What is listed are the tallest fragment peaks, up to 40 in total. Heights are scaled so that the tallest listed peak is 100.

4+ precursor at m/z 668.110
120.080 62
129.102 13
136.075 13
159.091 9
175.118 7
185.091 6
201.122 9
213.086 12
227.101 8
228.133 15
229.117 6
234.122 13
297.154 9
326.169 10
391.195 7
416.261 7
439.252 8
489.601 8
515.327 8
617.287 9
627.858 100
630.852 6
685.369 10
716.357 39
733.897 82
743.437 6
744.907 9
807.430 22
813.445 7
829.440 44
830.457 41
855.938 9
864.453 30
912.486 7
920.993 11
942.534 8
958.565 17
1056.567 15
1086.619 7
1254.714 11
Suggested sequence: DKFPEVIINFPDPAQKSDIVQLR
Confidence: 98%
Modifications: none
Calculated mass: 2668.4225 Da
Bonds covered: 15 of 22
Protein's organism: Homo sapiens
Neutral mass: 2668.411 Da
Order not fixed by the main ion series: D1-F3, P4-E5, P13-A14, K16-S17, D18-I19, Q21-L22
Peak assignments: {"175.118": "y1", "416.261": "y3", "515.327": "y4", "743.437": "y6", "958.565": "y8", "1086.619": "y9", "1254.714": "y11", "627.858": "y11 2+", "685.369": "y12 2+", "733.897": "y13 2+", "489.601": "y13 3+", "807.430": "y14 2+", "864.453": "y15 2+", "920.993": "y16 2+", "391.195": "b3", "617.287": "b5", "716.357": "b6", "829.440": "b7", "1056.567": "b9", "813.445": "y7-NH3", "855.938": "y15-NH3 2+", "912.486": "y16-NH3 2+", "227.101": "b2-NH3", "185.091": "internal-PD-CO", "201.122": "internal-EV-CO", "213.086": "internal-PD", "228.133": "internal-IN", "229.117": "internal-EV", "297.154": "internal-PAQ", "326.169": "internal-PEV", "439.252": "internal-PEVI", "120.080": "imm(F)"}

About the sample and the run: The biological material was derived from Homo sapiens. Recorded for this sample: extract: whole proteome; method: triplex SILAC (light/medium/heavy), basic reversed-phase fractionation, Q Exactive; silac mix: light lenalidomide 1 uM, medium lenalidomide 10 uM, heavy DMSO; fraction: 18. Digest: trypsin. Fragmentation = HCD.